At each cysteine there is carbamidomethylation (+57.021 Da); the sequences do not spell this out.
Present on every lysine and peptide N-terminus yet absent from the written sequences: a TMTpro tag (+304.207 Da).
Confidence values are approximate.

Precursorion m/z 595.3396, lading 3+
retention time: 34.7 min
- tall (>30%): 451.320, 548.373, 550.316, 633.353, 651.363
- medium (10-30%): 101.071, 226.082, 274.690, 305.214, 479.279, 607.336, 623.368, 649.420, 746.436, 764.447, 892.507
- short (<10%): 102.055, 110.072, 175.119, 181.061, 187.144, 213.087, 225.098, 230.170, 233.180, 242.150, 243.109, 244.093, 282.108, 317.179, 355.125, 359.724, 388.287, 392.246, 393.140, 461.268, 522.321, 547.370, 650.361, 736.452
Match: SSATIQNETPK
Confidence: almost certain
Modified residues: only the fixed ones | Calculated monoisotopic mass: 1782.9973 Da | Mass error: -0.2 ppm | Neutral mass: 1782.997 Da | Order not fixed by the main ion series: N7-E8
Peak identities: 101.071 [Q immonium], 102.055 [E immonium], 226.082 [int NE-H2O], 242.150 [int IQ], 243.109 [int QN], 244.093 [int NE], 274.690 [y2++], 305.214 [intact tag], 392.246 [b1], 451.320 [y1], 461.268 [b2-H2O], 479.279 [b2], 522.321 [a3], 548.373 [y2], 550.316 [b3], 623.368 [a4], 633.353 [b4-H2O], 649.420 [y3], 651.363 [b4], 736.452 [a5], 746.436 [b5-H2O], 764.447 [b5], 892.507 [b6]

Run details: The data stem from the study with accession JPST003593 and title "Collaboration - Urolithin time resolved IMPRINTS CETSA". Taxon: Homo sapiens. Recorded for this sample: strain: HEK293; material: cells; fraction: 8. The digesting enzyme was trypsin. Instrument and fragmentation method: Q Exactive, HCD.